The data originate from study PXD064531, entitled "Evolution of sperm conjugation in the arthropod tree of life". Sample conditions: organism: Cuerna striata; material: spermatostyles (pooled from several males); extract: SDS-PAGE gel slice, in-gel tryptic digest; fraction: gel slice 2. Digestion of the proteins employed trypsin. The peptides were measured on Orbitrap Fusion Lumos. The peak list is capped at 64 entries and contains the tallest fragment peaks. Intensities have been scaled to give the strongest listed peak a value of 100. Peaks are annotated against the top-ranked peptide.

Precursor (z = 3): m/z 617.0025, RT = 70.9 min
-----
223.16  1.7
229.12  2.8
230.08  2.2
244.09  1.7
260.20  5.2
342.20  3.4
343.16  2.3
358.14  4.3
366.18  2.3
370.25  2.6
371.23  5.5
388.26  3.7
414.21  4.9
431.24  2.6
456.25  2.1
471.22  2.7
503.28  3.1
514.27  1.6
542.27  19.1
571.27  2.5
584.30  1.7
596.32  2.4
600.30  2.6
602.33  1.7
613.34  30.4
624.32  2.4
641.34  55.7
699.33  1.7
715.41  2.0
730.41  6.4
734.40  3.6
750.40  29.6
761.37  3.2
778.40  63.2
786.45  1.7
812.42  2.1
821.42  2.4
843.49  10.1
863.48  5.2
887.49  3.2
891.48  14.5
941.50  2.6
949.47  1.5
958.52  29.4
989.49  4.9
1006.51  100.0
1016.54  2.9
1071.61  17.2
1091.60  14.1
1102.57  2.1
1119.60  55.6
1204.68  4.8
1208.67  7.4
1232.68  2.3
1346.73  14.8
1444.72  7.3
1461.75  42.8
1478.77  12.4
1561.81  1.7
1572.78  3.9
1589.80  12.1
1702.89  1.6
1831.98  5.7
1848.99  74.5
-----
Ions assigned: 260.20 -> y2 +LK | 388.26 -> y3 +Q | 503.28 -> y4 +D | 730.41 -> y6 +LN | 843.49 -> y7 +L | 958.52 -> y8 +D | 1071.61 -> y9 +I | 1208.67 -> y10 +H | 414.21 -> b3 +RQE | 542.27 -> b4 +Q | 641.34 -> b5 +V | 778.40 -> b6 +H | 891.48 -> b7 +I | 1006.51 -> b8 +D | 1119.60 -> b9 +L | 1232.68 -> b10 +L | 1346.73 -> b11 +N | 1461.75 -> b12 +D | 1589.80 -> b13 +Q | 1702.89 -> b14 +L | 370.25 -> y3-H2O | 371.23 -> y3-NH3 | 600.30 -> y5-NH3 | 941.50 -> y8-NH3 | 596.32 -> y10-NH3^2+ | 624.32 -> b5-NH3 | 761.37 -> b6-NH3 | 989.49 -> b8-NH3 | 1102.57 -> b9-NH3 | 1444.72 -> b12-NH3 | 1572.78 -> b13-NH3 | 514.27 -> a4 | 613.34 -> a5 | 750.40 -> a6 | 863.48 -> a7 | 1091.60 -> a9 | 1204.68 -> a10 | 1561.81 -> a13 | 1848.99 -> precursor | 229.12 -> internal ID | 230.08 -> internal ND | 244.09 -> internal DQ | 342.20 -> internal IDL | 343.16 -> internal LND | 358.14 -> internal NDQ | 366.18 -> internal HID | 456.25 -> internal DLLN | 471.22 -> internal LNDQ
Sequence: RQEQVHIDLLNDQLK, probability 99%
Mods: none
Theoretical neutral mass: 1847.9854 Da
Error: +0.2 ppm
Explained intensity: 93%
Cleavages seen: 12 of 14
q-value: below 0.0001